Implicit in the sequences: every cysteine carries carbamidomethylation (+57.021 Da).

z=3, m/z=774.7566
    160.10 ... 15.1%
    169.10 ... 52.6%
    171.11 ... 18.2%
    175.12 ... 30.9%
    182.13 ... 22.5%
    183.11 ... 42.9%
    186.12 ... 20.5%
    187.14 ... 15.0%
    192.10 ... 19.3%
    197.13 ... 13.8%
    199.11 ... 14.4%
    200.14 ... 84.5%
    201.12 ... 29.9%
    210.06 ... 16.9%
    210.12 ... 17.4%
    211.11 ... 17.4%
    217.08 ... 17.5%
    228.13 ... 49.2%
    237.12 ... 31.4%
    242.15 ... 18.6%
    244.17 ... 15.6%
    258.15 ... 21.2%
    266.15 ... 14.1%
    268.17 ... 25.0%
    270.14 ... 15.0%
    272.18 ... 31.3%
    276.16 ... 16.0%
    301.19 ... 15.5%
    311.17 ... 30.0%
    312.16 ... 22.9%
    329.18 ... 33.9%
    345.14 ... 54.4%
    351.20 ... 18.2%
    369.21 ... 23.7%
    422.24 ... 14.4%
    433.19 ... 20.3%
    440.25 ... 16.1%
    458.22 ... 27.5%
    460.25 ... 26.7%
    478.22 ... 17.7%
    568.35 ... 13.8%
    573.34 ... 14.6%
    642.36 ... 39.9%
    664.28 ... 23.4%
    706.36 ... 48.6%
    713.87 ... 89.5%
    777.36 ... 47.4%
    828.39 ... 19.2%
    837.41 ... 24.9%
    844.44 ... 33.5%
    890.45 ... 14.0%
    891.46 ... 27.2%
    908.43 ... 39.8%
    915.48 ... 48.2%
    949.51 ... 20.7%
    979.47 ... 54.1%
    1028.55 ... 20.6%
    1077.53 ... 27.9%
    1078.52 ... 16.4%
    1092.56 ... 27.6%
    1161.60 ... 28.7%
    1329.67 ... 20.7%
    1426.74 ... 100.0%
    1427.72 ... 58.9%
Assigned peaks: {"460.25": "y5+", "573.34": "y6+ +I", "949.51": "y10+", "1161.60": "y12+ +PD", "1426.74": "y15+ +PPA", "713.87": "y15++", "228.13": "b2+ +QV", "329.18": "b3+ +T", "258.15": "y2-NH3+", "210.12": "b2-H2O+", "211.11": "b2-NH3+", "311.17": "b3-H2O+", "312.16": "b3-NH3+", "440.25": "b9-NH3++", "200.14": "a2+", "301.19": "a3+", "242.15": "internal IGA", "266.15": "internal PPA", "268.17": "internal PAV", "270.14": "internal TPA", "345.14": "internal DASA", "369.21": "internal VTPA", "568.35": "internal PAVTAK"}
Putative peptide: QVTPAVTAKPPAPDASAFIGAGQK, probability 0.90
PTMs: none | Error: +4.3 ppm | Bonds covered: 7 of 23 | Organism: Caenorhabditis elegans | Neutral mass: 2321.248 Da

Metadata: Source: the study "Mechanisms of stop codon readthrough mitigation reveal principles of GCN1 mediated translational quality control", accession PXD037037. Species in the dataset: Caenorhabditis elegans and Homo sapiens. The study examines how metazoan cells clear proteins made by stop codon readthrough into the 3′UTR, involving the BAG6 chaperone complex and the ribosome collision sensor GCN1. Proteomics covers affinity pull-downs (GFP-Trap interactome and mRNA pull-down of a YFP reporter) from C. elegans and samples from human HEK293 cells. The protein sample was treated with trypsin for digestion. Fragment spectra were generated by HCD and measured on Q Exactive HF.